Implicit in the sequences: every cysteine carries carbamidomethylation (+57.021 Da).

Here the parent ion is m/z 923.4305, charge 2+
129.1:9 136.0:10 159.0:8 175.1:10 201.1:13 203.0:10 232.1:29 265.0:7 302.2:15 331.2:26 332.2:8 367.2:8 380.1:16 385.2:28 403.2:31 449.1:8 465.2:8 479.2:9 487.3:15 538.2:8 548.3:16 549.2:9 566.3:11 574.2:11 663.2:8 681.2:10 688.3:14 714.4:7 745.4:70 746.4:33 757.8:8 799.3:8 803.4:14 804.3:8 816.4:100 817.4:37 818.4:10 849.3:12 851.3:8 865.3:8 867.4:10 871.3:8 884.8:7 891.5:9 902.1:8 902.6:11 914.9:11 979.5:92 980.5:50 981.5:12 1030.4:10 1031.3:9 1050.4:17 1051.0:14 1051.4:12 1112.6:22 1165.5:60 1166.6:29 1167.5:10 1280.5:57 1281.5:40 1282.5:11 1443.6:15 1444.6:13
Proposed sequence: SDVTYDWYAGNSGVVGR (prob. 0.99)
Calculated mass: 1844.8329 Da
Precursor mass error: +7.3 ppm
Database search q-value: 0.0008
Observed mass: 1844.846 Da
Annotation:
129.1 9 ?
136.0 10 imm Y
159.0 8 imm W
175.1 10 y1 or a2
201.1 13 ?
203.0 10 b2
232.1 29 y2
265.0 7 ?
302.2 15 b3
331.2 26 y3
332.2 8 ?
367.2 8 ?
380.1 16 ?
385.2 28 b4-H2O
403.2 31 b4
449.1 8 ?
465.2 8 ?
479.2 9 ?
487.3 15 y5
538.2 8 a5
548.3 16 b5-H2O
549.2 9 ?
566.3 11 b5
574.2 11 y6
663.2 8 b6-H2O
681.2 10 b6
688.3 14 y7
714.4 7 ?
745.4 70 y8
746.4 33 y8+i
757.8 8 ?
799.3 8 y9-NH3
803.4 14 ?
804.3 8 ?
816.4 100 y9
817.4 37 y9+i
818.4 10 ?
849.3 12 b7-H2O
851.3 8 ?
865.3 8 ?
867.4 10 b7
871.3 8 ?
884.8 7 ?
891.5 9 ?
902.1 8 ?
902.6 11 ?
914.9 11 ?
979.5 92 y10
980.5 50 y10+i
981.5 12 ?
1030.4 10 b8
1031.3 9 ?
1050.4 17 ?
1051.0 14 ?
1051.4 12 ?
1112.6 22 ?
1165.5 60 y11
1166.6 29 y11+i
1167.5 10 ?
1280.5 57 y12
1281.5 40 y12+i
1282.5 11 ?
1443.6 15 y13
1444.6 13 y13+i

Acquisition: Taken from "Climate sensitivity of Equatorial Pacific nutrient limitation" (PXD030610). Experimental condition: organism: marine plankton community; material: filtered near-surface seawater particles. Proteins were digested with trypsin. Instrument for these spectra: Orbitrap Fusion. Fragments were measured at unit resolution, so match them within 0.5 m/z.